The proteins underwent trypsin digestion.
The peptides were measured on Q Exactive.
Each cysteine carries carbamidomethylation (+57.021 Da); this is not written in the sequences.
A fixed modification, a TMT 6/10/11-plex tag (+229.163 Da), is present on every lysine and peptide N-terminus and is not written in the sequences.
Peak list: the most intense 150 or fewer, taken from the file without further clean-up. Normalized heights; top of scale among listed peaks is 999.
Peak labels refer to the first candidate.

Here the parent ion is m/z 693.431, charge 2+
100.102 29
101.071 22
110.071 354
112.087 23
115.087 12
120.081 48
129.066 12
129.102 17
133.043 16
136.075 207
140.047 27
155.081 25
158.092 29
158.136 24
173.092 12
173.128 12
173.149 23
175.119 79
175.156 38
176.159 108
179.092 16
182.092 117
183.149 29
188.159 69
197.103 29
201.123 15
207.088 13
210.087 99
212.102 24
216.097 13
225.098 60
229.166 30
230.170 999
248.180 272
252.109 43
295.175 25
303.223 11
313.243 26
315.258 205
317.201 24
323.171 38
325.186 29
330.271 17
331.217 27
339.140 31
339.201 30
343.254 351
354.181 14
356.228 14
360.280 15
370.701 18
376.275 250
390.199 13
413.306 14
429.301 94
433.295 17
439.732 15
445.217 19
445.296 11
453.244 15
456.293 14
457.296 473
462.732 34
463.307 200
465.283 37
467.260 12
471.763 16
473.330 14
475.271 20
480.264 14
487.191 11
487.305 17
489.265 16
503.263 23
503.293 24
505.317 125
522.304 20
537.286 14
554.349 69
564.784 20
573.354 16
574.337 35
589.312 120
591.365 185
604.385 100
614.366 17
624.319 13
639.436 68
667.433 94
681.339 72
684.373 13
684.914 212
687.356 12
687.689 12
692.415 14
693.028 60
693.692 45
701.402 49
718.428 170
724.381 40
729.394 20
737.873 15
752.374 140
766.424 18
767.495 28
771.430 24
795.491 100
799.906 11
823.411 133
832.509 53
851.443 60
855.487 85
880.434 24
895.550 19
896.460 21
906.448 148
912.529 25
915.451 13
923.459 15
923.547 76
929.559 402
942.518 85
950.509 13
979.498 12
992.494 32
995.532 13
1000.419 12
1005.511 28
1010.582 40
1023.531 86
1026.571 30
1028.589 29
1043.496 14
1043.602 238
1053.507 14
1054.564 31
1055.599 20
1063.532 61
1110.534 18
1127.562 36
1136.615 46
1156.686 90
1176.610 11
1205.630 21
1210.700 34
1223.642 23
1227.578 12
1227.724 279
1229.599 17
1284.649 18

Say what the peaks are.
| m/z | ion |
|---|---|
| 376.275 | y1 +K |
| 463.307 | y2 +S |
| 591.365 | y3 +Q |
| 832.509 | y5 +LQ |
| 929.559 | y6 +P |
| 465.283 | y6^2 |
| 1043.602 | y7 +N |
| 522.304 | y7^2 |
| 343.254 | b1 +L |
| 457.296 | b2 +N |
| 554.349 | b3 +P |
| 667.433 | b4 +L |
| 795.491 | b5 +Q |
| 923.547 | b6 +Q |
| 1010.582 | b7 +S |
| 445.296 | y2-H2O |
| 573.354 | y3-H2O |
| 574.337 | y3-NH3 |
| 912.529 | y6-NH3 |
| 1026.571 | y7-NH3 |
| 315.258 | a1 |
| 429.301 | a2 |
| 639.436 | a4 |
| 767.495 | a5 |
| 895.550 | a6 |
| 684.914 | precursor-NH3^2 |
| 325.186 | int NPL |
| 339.201 | int PLQ |
| 453.244 | int NPLQ |
| 467.260 | int PLQQ |
| 101.071 | immonium Q |
| 230.170 | whole tag |

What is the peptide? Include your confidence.
LNPLQQSK
Confidence in the match: confident
Next best: none in contention